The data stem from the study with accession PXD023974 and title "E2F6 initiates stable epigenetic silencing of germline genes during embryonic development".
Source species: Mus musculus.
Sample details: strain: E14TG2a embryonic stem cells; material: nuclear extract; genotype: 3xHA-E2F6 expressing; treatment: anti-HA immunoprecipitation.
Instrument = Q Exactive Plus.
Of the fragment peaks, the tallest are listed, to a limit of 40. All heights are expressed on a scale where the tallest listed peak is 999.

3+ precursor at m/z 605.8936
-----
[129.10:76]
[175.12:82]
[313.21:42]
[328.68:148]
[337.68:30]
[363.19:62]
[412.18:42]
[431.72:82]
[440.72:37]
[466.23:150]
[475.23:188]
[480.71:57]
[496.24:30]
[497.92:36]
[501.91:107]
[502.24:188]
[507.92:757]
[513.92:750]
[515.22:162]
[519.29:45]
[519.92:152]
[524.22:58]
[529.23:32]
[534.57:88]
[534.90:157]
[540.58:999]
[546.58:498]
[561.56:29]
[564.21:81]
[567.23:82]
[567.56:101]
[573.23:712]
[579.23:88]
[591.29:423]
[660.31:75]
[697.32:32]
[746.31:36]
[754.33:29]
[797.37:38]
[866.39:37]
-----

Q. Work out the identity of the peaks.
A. y1 +R 175.12, y5 591.29, b2 +RR 313.21, b5 +HS[+79.9663]H 754.33, y6-98 660.31, y7-98 797.37, b4-98 519.29, b5-98^2+ 328.68, b6-98^2+ 412.18, b7-98^2+ 480.71, b8-98^2+ 564.21, prec-98^3+ 573.23

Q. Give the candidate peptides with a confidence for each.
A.
  RRHS[+79.9663]HS[+79.9663]HS[+79.9663]PMSTR (almost certain, 99%)

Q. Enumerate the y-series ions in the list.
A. y1 and y5.

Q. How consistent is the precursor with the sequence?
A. The deviation from the calculated m/z of 605.8935 is +0.2 ppm.

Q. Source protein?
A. Transformer-2 protein homolog beta (Tra2b, P62996), residues 92 to 104.